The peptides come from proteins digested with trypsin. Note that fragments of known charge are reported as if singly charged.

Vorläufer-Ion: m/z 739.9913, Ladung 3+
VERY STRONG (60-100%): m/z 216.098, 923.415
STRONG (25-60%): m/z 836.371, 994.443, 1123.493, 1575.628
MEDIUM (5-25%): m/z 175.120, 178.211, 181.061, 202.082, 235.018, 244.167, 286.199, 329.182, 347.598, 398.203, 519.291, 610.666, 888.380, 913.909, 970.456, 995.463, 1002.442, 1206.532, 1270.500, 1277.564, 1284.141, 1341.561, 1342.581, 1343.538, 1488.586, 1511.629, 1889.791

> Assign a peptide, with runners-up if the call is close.
SQLNSLSM(ox)AM(ox)EASSDDDTKR
Estimated probability: 0.99

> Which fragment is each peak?
b2 at 216.098, y8 at 923.415, y14 at 1575.628, y9 at 994.443, y7 at 836.371, y10 at 1123.493, y14-CH4SO at 1511.629, y17 at 1889.791, y12 at 1341.561, y16 2+ at 888.380, b3 at 329.182, b11-H2O at 1206.532, y1 at 175.120, b12-H2O at 1277.564, y4 at 519.291, y13 at 1488.586, NS internal at 202.082

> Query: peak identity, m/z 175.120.
The peak at m/z 175.120 is the ion y1, which here means the last residue (R), charge 1+.

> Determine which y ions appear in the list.
y1, y4, y7, y8, y9, y10, y12, y13, y14, y16 and y17.

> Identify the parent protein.
Immunoglobulin-binding protein 1 (LOC113496598, A0A7E5VU46, Trichoplusia ni), residues 170 to 189.

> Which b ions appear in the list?
b2 and b3.